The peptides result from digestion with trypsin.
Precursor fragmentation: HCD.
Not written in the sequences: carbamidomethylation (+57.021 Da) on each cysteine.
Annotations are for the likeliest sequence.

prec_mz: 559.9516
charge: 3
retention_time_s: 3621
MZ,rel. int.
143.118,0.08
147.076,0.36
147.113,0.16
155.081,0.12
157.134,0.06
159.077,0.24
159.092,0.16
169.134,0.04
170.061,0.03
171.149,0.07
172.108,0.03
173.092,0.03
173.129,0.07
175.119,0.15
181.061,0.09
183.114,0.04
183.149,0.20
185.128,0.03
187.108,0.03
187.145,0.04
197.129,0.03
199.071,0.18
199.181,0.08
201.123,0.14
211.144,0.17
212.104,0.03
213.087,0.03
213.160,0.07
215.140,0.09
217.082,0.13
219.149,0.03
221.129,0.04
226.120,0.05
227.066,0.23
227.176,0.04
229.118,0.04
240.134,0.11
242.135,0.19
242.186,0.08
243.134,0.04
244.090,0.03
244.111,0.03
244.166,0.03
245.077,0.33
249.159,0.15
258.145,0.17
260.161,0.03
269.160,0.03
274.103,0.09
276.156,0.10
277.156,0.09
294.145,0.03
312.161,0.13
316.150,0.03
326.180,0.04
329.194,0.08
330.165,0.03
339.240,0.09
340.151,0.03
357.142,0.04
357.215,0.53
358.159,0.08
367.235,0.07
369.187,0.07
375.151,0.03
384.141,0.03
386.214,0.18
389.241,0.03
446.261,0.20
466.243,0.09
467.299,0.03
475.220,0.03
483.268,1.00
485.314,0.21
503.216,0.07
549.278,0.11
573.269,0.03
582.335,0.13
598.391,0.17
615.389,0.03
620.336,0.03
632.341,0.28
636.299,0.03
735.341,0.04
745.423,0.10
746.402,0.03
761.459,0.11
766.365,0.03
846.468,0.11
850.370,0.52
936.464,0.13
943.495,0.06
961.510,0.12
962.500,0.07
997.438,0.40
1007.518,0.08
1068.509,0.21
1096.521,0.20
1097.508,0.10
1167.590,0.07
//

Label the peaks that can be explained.
175.119: y1; 329.194: y3; 386.214: y4; 483.268: y5; 242.135: y5(2+); 582.335: y6; 943.495: y9; 244.090: b2; 735.341: b6; 850.370: b7; 997.438: b8; 369.187: y4-NH3; 466.243: y5-NH3; 227.066: b2-NH3; 212.104: internal GPG

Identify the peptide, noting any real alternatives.
DQYRATDFVVPGPGR - 99%

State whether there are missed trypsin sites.
No cut occurred after R4, so the count is 1.

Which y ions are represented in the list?
y1, y3, y4, y5, y6 and y9.

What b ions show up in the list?
b2, b6, b7 and b8.